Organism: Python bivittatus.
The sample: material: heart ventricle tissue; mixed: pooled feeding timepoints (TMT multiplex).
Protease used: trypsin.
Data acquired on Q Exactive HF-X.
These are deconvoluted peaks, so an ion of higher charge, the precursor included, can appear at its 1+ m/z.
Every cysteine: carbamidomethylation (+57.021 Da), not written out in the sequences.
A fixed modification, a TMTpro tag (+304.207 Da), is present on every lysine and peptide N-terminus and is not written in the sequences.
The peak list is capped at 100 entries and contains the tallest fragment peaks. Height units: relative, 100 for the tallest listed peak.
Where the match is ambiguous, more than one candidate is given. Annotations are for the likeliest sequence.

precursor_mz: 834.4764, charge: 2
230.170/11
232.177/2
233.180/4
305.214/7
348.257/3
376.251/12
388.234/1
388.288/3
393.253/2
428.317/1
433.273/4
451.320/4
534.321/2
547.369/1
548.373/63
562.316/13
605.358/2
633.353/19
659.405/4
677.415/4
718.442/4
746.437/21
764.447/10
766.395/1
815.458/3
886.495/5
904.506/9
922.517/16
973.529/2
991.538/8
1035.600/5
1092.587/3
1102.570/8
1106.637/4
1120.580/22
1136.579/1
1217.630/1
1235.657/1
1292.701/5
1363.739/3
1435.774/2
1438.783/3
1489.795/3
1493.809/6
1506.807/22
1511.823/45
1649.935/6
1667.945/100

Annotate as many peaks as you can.
451.320 (y1 +K), 548.373 (y2 +P), 677.415 (y3 +E), 764.447 (y4 +S), 922.517 (y6 +SA), 1035.600 (y7 +I), 1106.637 (y8 +A), 1292.701 (y10 +GE), 376.251 (b1 +A), 433.273 (b2 +G), 562.316 (b3 +E), 633.353 (b4 +A), 746.437 (b5 +I), 904.506 (b7 +SA), 991.538 (b8 +S), 1120.580 (b9 +E), 1217.630 (b10 +P), 659.405 (y3-18), 815.458 (b6-18), 886.495 (b7-18), 973.529 (b8-18), 1102.570 (b9-18), 348.257 (a1), 534.321 (a3), 605.358 (a4), 718.442 (a5), 1092.587 (a9), 1667.945 (precursor), 305.214 (cleaved tag)

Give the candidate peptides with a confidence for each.
AGEAISASEPK, 99%

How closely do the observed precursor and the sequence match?
By calculation the m/z is 834.4766, which means an error of -0.3 ppm.

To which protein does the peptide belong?
Titin (TTN, A0A9F5I8Y1), residues 3883 to 3893.

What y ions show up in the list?
y1, y2, y3, y4, y6, y7, y8 and y10.

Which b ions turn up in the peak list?
b1, b2, b3, b4, b5, b7, b8, b9 and b10.